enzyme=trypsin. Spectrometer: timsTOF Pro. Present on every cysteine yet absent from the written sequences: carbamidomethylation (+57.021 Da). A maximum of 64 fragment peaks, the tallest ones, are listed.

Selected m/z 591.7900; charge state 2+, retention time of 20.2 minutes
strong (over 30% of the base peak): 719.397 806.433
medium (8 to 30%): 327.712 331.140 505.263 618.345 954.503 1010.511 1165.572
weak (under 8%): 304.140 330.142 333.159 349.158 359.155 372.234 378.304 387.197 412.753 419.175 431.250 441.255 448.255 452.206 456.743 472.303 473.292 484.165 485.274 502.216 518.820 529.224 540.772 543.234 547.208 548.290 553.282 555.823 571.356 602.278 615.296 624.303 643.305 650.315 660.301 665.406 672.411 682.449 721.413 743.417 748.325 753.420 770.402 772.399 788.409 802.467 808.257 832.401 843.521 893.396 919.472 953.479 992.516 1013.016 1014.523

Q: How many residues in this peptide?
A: 12 amino acid residues.

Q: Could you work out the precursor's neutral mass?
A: Applying (m/z − 1.00728) × 2 yields 1181.565 Da.

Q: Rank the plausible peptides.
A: GDGFSTIGDSVK
Estimated confidence: 99%

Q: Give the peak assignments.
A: y8 at 806.433, y7 at 719.397, y6 at 618.345, y5 at 505.263, y10 at 1010.511, b7-H2O at 660.301, y8-H2O at 788.409, int. GDSV at 359.155, y10-H2O at 992.516, y9 at 953.479, b6-H2O at 547.208

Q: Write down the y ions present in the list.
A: y5, y6, y7, y8, y9 and y10.

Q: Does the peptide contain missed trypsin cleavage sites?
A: Zero.

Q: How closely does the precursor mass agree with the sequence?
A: +7.6 ppm, based on a calculated m/z of 591.7855.